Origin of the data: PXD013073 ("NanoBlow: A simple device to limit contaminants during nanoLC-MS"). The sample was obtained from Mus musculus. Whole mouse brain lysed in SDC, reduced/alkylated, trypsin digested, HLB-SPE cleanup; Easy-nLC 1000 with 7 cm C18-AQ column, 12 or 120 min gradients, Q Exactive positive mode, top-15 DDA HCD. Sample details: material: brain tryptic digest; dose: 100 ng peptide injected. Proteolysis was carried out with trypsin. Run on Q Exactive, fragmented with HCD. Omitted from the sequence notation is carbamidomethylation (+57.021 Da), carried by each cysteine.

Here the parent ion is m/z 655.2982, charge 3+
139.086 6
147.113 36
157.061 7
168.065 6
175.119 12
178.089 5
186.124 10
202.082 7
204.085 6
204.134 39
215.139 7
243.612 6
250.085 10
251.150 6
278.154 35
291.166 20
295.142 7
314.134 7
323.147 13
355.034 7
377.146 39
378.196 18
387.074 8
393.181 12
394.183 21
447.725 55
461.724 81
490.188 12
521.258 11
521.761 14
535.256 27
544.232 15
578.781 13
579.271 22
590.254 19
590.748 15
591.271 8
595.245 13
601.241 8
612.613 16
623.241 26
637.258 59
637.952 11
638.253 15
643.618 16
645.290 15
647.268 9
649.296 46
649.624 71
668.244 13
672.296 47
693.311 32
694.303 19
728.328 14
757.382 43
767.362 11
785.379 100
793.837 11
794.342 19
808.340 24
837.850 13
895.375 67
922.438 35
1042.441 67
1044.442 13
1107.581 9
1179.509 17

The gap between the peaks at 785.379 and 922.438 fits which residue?
With a residue mass of 137.059, histidine (H) matches the gap of 137.059.

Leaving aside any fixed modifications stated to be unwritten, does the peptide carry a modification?
No reportable modification.

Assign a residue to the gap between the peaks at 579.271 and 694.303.
The residue mass of aspartate (D) is 115.027, which matches the gap of 115.032.

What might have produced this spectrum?
- EREEQIHFSNDSNSSGK - 99%

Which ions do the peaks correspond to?
y1: 147.113
y2: 204.134
y3: 291.166
y4: 378.196
y6: 579.271
y7: 694.303
y8: 808.340
y9: 895.375
y10: 1042.441
y11: 1179.509
y11(2+): 590.254
b4: 544.232
b5: 672.296
b6: 785.379
b7: 922.438
b7(2+): 461.724
b8(2+): 535.256
b9(2+): 578.781
b11(2+): 693.311
b13(2+): 793.837
y2-H2O: 186.124
b6-H2O: 767.362
a6: 757.382
precursor-H2O(3+): 649.296
precursor-NH3(3+): 649.624
SN internal: 202.082
IH internal: 251.150
b13(2+) M+1: 794.342

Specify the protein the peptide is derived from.
Isoform 4 of Microtubule-associated protein 4 (Map4, P27546-4), residues 391 to 407 (shared; other genes: 1).

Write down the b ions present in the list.
b4, b5, b6, b7, b8, b9, b11 and b13.

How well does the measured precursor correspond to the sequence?
The error is +3.1 ppm relative to the theoretical m/z of 655.2962.